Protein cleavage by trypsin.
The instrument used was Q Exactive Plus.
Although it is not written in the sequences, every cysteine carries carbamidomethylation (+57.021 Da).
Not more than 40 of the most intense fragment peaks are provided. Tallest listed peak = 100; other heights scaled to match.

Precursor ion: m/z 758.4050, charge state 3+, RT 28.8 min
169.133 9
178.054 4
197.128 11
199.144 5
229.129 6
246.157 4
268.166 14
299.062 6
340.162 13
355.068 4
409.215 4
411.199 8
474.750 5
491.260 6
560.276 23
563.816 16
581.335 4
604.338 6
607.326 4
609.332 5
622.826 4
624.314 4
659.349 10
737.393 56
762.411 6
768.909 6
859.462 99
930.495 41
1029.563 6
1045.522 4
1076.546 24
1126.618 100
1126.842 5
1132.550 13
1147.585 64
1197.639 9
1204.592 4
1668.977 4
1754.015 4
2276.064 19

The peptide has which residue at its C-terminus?
Arginine (R)

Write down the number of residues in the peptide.
24 residues.

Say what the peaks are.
{"1126.618": "y(12)", "859.462": "y(9)", "1147.585": "b(12)", "737.393": "b(7)", "930.495": "y(10)", "1076.546": "b(11)", "563.816": "y(12)++", "268.166": "internal APV", "340.162": "internal QPGG", "197.128": "internal PV", "1197.639": "y(13)", "169.133": "internal PV-CO", "411.199": "internal PGGQA", "491.260": "y(5)", "768.909": "y(17)++", "604.338": "y(6)", "1029.563": "y(11)", "762.411": "y(8)", "609.332": "b(6)", "474.750": "b(10)++", "581.335": "a(6)", "622.826": "b(13)++", "409.215": "b(4)"}

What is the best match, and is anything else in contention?
#1 ISHASLQPGGQAPVAPSALSAGTR, 99%

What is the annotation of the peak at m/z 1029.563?
Assignment for m/z 1029.563: y(11), i.e. the last 11 residues (VAPSALSAGTR), charge 1+.

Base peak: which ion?
For m/z 1126.618, the assignment is y(12): the last 12 residues (PVAPSALSAGTR), charge 1+.